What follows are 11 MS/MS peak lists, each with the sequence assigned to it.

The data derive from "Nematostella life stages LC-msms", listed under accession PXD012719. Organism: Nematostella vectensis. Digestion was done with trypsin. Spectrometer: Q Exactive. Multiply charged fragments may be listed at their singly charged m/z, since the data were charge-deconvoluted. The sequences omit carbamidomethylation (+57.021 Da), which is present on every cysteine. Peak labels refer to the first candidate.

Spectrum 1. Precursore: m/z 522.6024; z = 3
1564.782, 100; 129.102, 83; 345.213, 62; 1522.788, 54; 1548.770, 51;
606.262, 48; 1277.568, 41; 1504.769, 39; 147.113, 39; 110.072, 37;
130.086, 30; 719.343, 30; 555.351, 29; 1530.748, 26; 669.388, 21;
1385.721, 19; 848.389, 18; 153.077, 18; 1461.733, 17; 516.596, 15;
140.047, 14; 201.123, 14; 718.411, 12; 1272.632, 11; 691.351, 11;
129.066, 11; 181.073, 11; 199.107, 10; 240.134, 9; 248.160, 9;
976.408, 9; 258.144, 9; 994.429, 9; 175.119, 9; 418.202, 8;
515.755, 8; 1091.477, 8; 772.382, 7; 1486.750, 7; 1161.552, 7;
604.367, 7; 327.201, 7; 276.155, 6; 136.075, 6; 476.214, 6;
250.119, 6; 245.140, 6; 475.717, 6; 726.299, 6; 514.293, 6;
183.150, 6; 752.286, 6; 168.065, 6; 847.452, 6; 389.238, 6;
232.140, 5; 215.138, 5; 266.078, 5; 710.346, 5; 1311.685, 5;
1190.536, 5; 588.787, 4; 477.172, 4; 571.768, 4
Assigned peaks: 129.102 = y1-H2O, 130.086 = y1-NH3, 136.075 = imm. Y, 147.113 = y1, 250.119 = a2, 258.144 = y2-H2O, 276.155 = y2, 389.238 = y3, 516.596 = prec-H2O^3+, 604.367 = y5, 606.262 = b5, 691.351 = a6, 710.346 = b12^2+, 718.411 = y6, 719.343 = b6, 847.452 = y7, 848.389 = b7, 1272.632 = b11-H2O
Top hit: NYRGDIENSKIEK (high)
Precursor error: +0.5 ppm

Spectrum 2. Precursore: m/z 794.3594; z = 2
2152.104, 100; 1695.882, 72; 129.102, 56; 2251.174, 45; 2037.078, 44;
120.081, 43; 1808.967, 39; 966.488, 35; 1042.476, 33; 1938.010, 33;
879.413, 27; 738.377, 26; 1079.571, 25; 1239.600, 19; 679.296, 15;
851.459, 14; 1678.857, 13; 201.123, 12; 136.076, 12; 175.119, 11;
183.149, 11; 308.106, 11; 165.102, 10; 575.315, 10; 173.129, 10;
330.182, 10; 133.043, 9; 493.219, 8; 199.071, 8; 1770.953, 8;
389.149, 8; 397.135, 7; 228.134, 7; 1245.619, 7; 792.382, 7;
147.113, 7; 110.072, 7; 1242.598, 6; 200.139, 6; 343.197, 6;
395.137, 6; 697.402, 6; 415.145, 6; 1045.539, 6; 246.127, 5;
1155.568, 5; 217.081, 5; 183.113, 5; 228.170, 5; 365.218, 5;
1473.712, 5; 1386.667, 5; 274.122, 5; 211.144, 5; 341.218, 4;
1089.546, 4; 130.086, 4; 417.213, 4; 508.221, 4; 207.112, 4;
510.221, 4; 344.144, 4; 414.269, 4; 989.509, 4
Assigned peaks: 133.043 = imm. C(cam), 136.076 = imm. Y, 175.119 = y1, 199.071 = b2-H2O, 217.081 = b2, 415.145 = b4-H2O, 493.219 = y4, 679.296 = y5, 792.382 = y6, 879.413 = y7, 1042.476 = y8, 1155.568 = y9, 1242.598 = y10
Top hit: ESESLYSLWCTGR (high)
Precursor error: +0.5 ppm

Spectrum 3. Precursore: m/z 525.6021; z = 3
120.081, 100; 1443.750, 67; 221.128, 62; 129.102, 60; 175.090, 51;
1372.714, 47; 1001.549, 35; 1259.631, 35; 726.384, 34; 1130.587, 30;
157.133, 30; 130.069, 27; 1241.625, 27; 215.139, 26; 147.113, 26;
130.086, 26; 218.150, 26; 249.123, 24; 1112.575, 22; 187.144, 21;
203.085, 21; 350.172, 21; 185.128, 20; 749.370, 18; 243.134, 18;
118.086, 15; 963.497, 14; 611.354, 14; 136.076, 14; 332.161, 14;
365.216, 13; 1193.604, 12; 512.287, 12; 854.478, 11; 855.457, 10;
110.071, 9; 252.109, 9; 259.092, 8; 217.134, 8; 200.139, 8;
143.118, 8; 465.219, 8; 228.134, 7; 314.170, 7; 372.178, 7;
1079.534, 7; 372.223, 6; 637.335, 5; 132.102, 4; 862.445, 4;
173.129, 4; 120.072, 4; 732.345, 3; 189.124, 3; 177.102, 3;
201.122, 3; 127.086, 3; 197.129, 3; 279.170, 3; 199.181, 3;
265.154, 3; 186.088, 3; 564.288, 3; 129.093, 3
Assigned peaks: 120.081 = imm. F, 129.102 = y1-H2O, 130.086 = y1-NH3, 147.113 = y1, 157.133 = int(AL-CO), 175.090 = a2, 185.128 = int(AL), 200.139 = y2-H2O, 201.122 = y2-NH3, 203.085 = b2, 215.139 = int(LE-CO), 218.150 = y2, 243.134 = int(LE), 259.092 = int(EE), 314.170 = int(ALE), 365.216 = y3, 372.178 = int(LEE), 512.287 = y4, 611.354 = y5, 726.384 = y6, 854.478 = y7, 1001.549 = y8, 1112.575 = y9-H2O, 1130.587 = y9, 1241.625 = y10-H2O, 1259.631 = y10, 1372.714 = y11, 1443.750 = y12
Top hit: MALEEFKDVFFAK (high)
Precursor error: -0.4 ppm

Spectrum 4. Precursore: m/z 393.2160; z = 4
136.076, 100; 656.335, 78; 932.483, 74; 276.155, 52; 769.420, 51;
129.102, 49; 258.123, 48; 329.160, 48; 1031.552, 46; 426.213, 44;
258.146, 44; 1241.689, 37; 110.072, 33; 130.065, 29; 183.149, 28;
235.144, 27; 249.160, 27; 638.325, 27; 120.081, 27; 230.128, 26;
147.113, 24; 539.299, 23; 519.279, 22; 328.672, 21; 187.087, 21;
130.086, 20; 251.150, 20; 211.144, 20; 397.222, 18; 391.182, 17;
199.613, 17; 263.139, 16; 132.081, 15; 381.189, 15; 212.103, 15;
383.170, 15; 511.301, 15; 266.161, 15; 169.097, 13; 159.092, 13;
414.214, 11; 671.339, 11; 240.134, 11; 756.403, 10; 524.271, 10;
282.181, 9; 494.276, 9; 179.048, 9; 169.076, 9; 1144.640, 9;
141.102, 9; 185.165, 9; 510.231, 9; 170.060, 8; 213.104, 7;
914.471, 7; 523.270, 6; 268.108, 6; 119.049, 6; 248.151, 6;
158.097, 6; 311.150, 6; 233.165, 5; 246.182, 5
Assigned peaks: 110.072 = imm. H, 129.102 = y1-H2O, 130.086 = y1-NH3, 136.076 = imm. Y, 141.102 = int(AP-CO), 147.113 = y1, 159.092 = imm. W, 169.097 = int(AP), 183.149 = int(PL-CO), 187.087 = y3-H2O^2+, 211.144 = int(PL), 230.128 = a2, 235.144 = int(VY-CO), 251.150 = int(LH), 258.123 = b2, 258.146 = y2-H2O, 263.139 = int(VY), 266.161 = int(HK), 276.155 = y2, 282.181 = int(APL), 311.150 = b3-H2O, 328.672 = y5^2+, 329.160 = b3, 381.189 = int(HKD), 391.182 = y3, 414.214 = int(YLH), 426.213 = b4, 494.276 = int(LHKD), 510.231 = int(HKDE), 511.301 = a5, 519.279 = y4, 539.299 = b5, 638.325 = y5-H2O, 656.335 = y5, 769.420 = y6, 914.471 = y7-H2O, 932.483 = y7, 1031.552 = y8, 1144.640 = y9, 1241.689 = y10
Top hit: AWAPLVYLHKDEK (high)
Precursor error: -0.1 ppm

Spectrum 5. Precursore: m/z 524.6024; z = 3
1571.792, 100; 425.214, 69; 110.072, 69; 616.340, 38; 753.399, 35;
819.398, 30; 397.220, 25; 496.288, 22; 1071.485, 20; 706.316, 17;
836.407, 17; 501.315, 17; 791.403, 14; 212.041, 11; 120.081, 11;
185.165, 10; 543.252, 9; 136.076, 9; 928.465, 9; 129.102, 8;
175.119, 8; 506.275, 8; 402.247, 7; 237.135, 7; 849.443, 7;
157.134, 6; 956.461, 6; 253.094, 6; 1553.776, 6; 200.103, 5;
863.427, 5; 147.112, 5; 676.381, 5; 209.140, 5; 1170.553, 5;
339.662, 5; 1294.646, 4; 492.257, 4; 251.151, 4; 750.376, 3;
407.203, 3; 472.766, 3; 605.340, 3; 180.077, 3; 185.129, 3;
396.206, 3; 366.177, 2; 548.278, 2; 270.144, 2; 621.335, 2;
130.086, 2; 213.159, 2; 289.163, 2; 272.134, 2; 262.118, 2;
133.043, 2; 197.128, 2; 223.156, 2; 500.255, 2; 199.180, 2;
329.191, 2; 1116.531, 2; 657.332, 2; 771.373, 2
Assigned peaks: 110.072 = imm. H, 136.076 = imm. Y, 175.119 = y1, 185.165 = int(VL-CO), 213.159 = int(VL), 223.156 = int(LH-CO), 251.151 = int(LH), 253.094 = int(HD), 272.134 = b5^2+, 289.163 = y2, 366.177 = int(LHD), 402.247 = y3, 501.315 = y4, 506.275 = y8-H2O^2+, 543.252 = b5, 616.340 = y5, 706.316 = b6, 753.399 = y6, 791.403 = a7, 819.398 = b7, 928.465 = a8, 956.461 = b8, 1071.485 = b9, 1170.553 = b10, 1571.792 = prec
Top hit: GAREEYLHDVLNR (high)
Precursor error: +0.1 ppm

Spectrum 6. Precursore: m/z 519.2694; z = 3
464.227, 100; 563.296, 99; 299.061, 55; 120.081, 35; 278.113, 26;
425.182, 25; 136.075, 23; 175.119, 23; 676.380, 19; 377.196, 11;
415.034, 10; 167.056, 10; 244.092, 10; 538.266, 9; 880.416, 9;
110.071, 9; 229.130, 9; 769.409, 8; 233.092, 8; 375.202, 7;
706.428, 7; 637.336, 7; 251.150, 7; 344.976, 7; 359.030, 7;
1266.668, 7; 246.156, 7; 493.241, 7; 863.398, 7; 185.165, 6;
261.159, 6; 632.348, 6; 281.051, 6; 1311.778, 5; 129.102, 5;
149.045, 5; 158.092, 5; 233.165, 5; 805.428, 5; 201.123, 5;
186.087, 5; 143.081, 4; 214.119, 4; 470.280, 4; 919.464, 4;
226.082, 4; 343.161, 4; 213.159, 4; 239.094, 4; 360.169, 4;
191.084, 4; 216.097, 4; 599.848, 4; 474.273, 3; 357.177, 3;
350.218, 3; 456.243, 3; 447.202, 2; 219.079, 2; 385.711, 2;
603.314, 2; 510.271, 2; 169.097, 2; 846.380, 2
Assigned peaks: 120.081 = imm. F, 136.075 = imm. Y, 158.092 = y1-NH3, 175.119 = y1, 185.165 = int(LV-CO), 191.084 = int(SM-CO), 213.159 = int(LV), 214.119 = int(VN), 216.097 = int(NE-CO), 219.079 = int(SM), 226.082 = int(NE-H2O), 229.130 = y2-NH3, 233.165 = int(FL-CO), 244.092 = int(NE), 246.156 = y2, 261.159 = int(FL), 278.113 = b2, 343.161 = int(VNE), 357.177 = int(NEL), 360.169 = y3-NH3, 375.202 = int(NFL), 377.196 = y3, 425.182 = b3, 447.202 = y4-NH3, 456.243 = int(LVNE), 464.227 = y4, 474.273 = int(NFLV), 510.271 = a4, 538.266 = b4, 563.296 = y5, 637.336 = b5, 676.380 = y6, 805.428 = y7, 863.398 = b7-NH3, 880.416 = b7, 919.464 = y8
Top hit: YNFLVNELVSMAR (high)
Precursor error: -0.1 ppm

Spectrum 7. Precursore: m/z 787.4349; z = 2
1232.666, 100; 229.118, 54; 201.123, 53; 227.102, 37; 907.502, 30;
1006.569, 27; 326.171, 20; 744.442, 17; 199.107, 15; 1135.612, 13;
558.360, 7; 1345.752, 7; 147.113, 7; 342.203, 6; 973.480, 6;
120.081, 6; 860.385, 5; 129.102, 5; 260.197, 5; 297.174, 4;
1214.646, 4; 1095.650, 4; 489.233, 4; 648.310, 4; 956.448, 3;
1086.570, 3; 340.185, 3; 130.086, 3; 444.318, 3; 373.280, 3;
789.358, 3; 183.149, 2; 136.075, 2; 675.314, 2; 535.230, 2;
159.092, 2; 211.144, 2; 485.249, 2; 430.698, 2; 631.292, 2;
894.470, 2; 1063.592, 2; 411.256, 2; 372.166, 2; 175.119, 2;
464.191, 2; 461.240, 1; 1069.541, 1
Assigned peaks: 129.102 = y1-H2O, 130.086 = y1-NH3, 136.075 = imm. Y, 147.113 = y1, 159.092 = imm. W, 183.149 = int(LP-CO), 199.107 = int(PE-CO), 201.123 = a2, 211.144 = int(LP), 227.102 = int(PE), 229.118 = b2, 260.197 = y2, 326.171 = int(PEV), 340.185 = int(LPE), 342.203 = b3, 372.166 = int(WNA), 373.280 = y3, 444.318 = y4, 464.191 = int(YWN), 485.249 = int(WNAL), 489.233 = int(PEVY), 535.230 = int(YWNA), 558.360 = y5, 675.314 = int(PEVYW), 744.442 = y6, 789.358 = int(PEVYWN), 907.502 = y7, 1006.569 = y8, 1135.612 = y9, 1214.646 = y10-H2O, 1232.666 = y10, 1345.752 = y11
Top hit: DILPEVYWNALIK (high)
Precursor error: +0.0 ppm

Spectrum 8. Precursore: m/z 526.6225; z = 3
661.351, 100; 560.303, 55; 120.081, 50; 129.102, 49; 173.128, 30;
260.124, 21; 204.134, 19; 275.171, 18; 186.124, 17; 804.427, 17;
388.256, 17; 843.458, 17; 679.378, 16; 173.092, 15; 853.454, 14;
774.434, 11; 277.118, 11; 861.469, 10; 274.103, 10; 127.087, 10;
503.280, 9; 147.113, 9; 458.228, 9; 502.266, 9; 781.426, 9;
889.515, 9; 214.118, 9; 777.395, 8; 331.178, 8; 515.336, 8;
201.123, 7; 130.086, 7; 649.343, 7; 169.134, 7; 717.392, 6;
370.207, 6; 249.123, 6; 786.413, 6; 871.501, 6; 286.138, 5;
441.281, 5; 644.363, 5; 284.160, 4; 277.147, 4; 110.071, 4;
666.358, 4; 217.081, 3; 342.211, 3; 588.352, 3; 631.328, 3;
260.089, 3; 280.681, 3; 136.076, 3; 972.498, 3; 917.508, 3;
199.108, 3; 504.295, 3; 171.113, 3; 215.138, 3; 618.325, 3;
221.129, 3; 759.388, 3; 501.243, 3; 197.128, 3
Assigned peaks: 120.081 = imm. F, 129.102 = y1-H2O, 130.086 = y1-NH3, 147.113 = y1, 173.128 = int(SL-CO), 186.124 = y2-H2O, 197.128 = int(LT-H2O), 201.123 = int(SL), 204.134 = y2, 214.118 = int(NV), 215.138 = int(LT), 217.081 = int(ES), 249.123 = int(FE-CO), 274.103 = int(TGD), 275.171 = y3, 277.118 = int(FE), 286.138 = int(GDL), 331.178 = y7^2+, 342.211 = b3, 388.256 = y4, 441.281 = b4, 503.280 = y5, 560.303 = y6, 588.352 = b5, 661.351 = y7, 717.392 = b6, 774.434 = y8, 786.413 = b7-H2O, 804.427 = b7, 843.458 = y9-H2O, 861.469 = y9, 889.515 = a8, 917.508 = b8, 972.498 = y10-H2O
Top hit: VKNVFESLTGDLAGK (high)
Precursor error: -0.3 ppm

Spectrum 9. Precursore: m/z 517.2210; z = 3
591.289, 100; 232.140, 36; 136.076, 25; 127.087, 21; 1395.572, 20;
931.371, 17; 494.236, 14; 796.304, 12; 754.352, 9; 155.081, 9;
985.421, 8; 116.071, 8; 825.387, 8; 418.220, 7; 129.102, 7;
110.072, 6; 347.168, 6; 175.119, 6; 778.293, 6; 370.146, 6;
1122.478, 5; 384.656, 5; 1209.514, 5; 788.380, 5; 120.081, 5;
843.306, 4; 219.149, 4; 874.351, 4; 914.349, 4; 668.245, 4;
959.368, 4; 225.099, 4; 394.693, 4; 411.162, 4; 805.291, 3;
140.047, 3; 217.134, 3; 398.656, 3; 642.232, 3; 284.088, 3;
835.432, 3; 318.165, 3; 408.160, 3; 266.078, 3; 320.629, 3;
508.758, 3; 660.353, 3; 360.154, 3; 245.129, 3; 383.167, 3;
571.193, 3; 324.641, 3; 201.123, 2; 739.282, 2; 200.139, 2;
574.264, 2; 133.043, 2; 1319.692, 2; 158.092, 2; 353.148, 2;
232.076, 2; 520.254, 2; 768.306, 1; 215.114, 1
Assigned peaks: 110.072 = imm. H, 120.081 = imm. F, 127.087 = a2, 133.043 = imm. C(cam), 136.076 = imm. Y, 155.081 = b2, 158.092 = y1-NH3, 175.119 = y1, 215.114 = y2-NH3, 217.134 = int(PF-CO), 225.099 = int(SH), 232.076 = int(CA), 232.140 = y2, 245.129 = int(PF), 347.168 = y3, 360.154 = int(PFD), 398.656 = b8^2+, 411.162 = int(GESH), 494.236 = y4, 574.264 = y5-NH3, 591.289 = y5, 668.245 = int(PGESHC), 754.352 = y6, 768.306 = a8, 778.293 = b8-H2O, 796.304 = b8, 825.387 = y7, 931.371 = a9, 959.368 = b9, 985.421 = y8, 1122.478 = y9, 1209.514 = y10, 1395.572 = y12
Top hit: GPGESHCAYPFDGR (high)
Precursor error: -0.3 ppm

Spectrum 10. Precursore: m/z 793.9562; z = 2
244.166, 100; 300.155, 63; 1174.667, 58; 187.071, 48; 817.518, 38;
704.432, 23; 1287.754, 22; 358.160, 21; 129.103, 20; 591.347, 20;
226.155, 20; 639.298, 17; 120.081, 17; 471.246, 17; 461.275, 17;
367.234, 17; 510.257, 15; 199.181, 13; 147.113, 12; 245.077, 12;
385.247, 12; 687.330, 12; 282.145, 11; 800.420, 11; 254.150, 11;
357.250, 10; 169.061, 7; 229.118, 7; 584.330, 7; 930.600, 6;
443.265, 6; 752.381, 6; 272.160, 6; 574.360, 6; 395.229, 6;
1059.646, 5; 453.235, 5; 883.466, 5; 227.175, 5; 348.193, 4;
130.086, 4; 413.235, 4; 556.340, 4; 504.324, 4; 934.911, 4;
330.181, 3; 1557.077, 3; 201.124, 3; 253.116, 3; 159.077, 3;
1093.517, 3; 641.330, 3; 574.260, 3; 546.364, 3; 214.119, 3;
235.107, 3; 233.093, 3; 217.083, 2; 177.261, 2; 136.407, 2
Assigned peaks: 120.081 = imm. F, 129.103 = y1-H2O, 130.086 = y1-NH3, 147.113 = y1, 159.077 = a2, 169.061 = b2-H2O, 187.071 = b2, 199.181 = int(LI-CO), 201.124 = int(LS), 217.083 = int(DE-CO), 226.155 = y2-H2O, 227.175 = int(LI), 229.118 = int(ID), 235.107 = int(SF), 244.166 = y2, 245.077 = int(DE), 272.160 = a3, 282.145 = b3-H2O, 300.155 = b3, 330.181 = int(LSF-H2O), 348.193 = int(LSF), 357.250 = y3, 358.160 = int(IDE), 385.247 = a4, 395.229 = b4-H2O, 413.235 = b4, 461.275 = int(LLSF), 471.246 = int(LIDE), 510.257 = b5-H2O, 591.347 = y5, 639.298 = b6-H2O, 704.432 = y6, 752.381 = b7-H2O, 817.518 = y7, 930.600 = y8, 1059.646 = y9, 1174.667 = y10, 1287.754 = y11
Top hit: EGLIDEILLSFIPK (high)
Precursor error: +0.7 ppm

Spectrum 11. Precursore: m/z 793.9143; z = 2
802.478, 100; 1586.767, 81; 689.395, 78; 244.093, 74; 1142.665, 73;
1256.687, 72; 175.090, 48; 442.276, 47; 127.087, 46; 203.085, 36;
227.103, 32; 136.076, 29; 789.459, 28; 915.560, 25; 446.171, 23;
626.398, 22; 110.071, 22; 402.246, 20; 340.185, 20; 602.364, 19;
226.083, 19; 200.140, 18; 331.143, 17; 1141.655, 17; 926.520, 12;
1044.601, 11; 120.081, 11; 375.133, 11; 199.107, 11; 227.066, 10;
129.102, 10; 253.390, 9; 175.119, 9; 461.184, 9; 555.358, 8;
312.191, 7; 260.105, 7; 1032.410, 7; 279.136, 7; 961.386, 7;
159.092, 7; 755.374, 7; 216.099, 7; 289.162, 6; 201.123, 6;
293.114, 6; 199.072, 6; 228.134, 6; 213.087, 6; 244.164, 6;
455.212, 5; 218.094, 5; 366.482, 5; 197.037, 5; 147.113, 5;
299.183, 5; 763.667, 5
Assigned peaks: 175.090 = a2, 175.119 = y1, 203.085 = b2, 289.162 = y2, 331.143 = b3, 340.185 = int(PEI), 375.133 = int(MQD), 402.246 = y3, 446.171 = b4, 455.212 = int(DPEI), 602.364 = y5, 689.395 = y6, 802.478 = y7, 915.560 = y8, 1044.601 = y9, 1141.655 = y10, 1256.687 = y11
Top hit: AMQDPEILSSIINR (high)
Precursor error: +0.4 ppm